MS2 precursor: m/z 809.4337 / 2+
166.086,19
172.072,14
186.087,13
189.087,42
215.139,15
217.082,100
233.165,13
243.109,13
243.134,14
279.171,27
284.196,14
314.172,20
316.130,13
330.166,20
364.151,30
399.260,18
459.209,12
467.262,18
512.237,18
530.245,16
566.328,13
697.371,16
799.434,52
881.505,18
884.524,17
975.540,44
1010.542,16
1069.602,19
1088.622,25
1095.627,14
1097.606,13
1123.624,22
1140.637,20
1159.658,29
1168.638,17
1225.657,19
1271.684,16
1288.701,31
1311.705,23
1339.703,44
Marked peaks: 166.086 y1 +F, 279.171 y2 +L, 975.540 y9, 1088.622 y10 +I, 1159.658 y11 +A, 1288.701 y12 +E, 217.082 b2 +SE, 330.166 b3 +I, 459.209 b4 +E, 530.245 b5 +A, 799.434 b7 +IR, 1097.606 b10 +IGQ, 1168.638 b11 +A, 1225.657 b12 +G, 1339.703 b13 +N, 1271.684 y12-NH3, 512.237 b5-H2O, 189.087 a2, 1069.602 a10, 1140.637 a11, 1311.705 a13, 172.072 int GN, 186.087 int GQ, 215.139 int EI-CO, 243.109 int AGN, 243.134 int EI, 314.172 int IEA
Best hit: SEIEAIRIGQAGNLF, 0.99
Precursor mass error: +0.4 ppm; Bonds covered: 11 of 14; Source protein: MAD (Yeast Mitosis arrest DeFicient) related (mdf-1, G5EFM0); Residues: 346-360; Species: Caenorhabditis elegans

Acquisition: Organism: Caenorhabditis elegans. Conditions of this sample: strain: syp-4::ha(ie29); gfp::cosa-1(meIs8); genotype: HA-tagged SYP-4, GFP-tagged COSA-1; material: meiotic nuclei from germline; time: young adult (48 hours after L1); medium: peptone-enriched nematode growth medium with E. coli OP50; treatment: bait: anti-HA antibody (SYP-4::HA); extract: anti-HA immunoprecipitation, in-gel digestion. Digest: chymotrypsin.